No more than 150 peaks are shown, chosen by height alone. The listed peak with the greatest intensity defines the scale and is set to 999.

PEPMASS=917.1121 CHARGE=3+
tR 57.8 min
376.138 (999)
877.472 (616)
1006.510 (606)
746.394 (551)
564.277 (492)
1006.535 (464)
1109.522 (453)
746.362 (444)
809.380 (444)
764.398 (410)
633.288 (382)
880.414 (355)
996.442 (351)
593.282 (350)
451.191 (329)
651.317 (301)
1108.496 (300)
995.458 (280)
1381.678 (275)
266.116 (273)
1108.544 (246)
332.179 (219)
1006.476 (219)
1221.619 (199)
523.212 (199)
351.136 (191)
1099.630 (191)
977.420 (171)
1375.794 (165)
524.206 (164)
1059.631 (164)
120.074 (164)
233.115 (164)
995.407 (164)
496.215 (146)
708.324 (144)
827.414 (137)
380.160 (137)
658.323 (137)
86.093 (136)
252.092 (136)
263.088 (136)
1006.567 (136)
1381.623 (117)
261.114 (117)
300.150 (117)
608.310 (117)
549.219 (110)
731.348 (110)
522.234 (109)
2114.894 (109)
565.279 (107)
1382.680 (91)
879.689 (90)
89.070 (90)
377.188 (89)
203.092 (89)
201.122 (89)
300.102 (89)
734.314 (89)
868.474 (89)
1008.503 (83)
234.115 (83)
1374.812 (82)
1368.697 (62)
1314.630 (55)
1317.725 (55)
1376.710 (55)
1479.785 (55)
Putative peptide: [Carbamidomethyl]-AHNALSLIEPYDFIIDATDNFNAK 50% or AH[Carbamidomethyl]NALSLIEPYDFIIDATDNFNAK 20%
Neutral mass: 2748.314 Da
Ion assignments under the best match: 201.122 y2-17, 380.160 b3, 651.317 b6, 708.324 y6, 746.394 b7-18, 764.398 b7, 809.380 y7, 877.472 b8, 880.414 y8, 977.420 y9-18, 995.458 y9, 1006.535 b9, 1108.544 y10, 1221.619 y11, 1368.697 y12, 1381.678 b12, 1382.680 b12 isotope

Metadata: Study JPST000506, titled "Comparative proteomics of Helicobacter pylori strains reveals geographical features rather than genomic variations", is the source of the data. Conditions of this sample: organism: Helicobacter pylori. The digesting enzyme was trypsin.